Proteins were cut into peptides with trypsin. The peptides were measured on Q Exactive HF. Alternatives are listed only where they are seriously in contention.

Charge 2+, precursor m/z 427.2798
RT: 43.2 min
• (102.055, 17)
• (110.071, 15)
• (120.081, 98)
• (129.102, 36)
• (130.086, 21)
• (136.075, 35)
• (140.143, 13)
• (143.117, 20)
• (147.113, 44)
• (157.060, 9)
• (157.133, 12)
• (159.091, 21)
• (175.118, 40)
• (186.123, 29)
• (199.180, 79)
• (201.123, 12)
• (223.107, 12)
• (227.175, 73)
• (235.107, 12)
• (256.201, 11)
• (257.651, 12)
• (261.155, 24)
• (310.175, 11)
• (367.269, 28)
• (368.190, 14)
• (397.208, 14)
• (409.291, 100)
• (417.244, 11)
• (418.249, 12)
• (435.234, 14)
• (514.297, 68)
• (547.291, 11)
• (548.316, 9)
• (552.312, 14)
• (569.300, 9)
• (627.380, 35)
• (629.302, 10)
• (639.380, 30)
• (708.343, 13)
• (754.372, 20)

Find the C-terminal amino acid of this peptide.
Lysine, i.e. K.

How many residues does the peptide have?
8 residues in total.

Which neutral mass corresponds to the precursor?
852.545 Da. Working: subtract the proton mass 1.00728 from the m/z, then multiply by 2.

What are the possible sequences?
LLLPGVNK
Estimated probability: 99%

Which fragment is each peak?
129.102 = y1-H2O; 130.086 = y1-NH3; 147.113 = y1; 199.180 = a2; 227.175 = b2; 257.651 = y5++; 261.155 = y2; 368.190 = internal-PGVN; 417.244 = y4; 514.297 = y5; 627.380 = y6

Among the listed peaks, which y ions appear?
y1, y2, y4, y5 and y6.

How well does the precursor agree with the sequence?
Error in ppm: +2.1 (calculated m/z 427.2789).

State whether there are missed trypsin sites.
Count: 0.

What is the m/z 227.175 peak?
m/z 227.175: b2, the first 2 residues (LL), charge 1+.